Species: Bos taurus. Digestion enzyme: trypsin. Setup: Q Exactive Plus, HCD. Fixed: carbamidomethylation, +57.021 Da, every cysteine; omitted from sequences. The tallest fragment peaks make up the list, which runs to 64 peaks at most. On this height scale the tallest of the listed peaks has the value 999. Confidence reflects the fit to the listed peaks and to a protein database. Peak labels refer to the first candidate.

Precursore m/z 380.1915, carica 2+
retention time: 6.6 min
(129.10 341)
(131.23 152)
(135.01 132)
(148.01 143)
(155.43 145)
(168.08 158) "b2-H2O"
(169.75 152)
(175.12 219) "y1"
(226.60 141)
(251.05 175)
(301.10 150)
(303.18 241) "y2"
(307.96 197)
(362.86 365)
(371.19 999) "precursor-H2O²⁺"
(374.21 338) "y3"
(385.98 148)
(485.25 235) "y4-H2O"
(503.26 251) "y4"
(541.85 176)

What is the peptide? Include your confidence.
QGAEAQR - 98%

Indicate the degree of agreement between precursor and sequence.
Against the calculated m/z of 380.1908, the error is +1.8 ppm.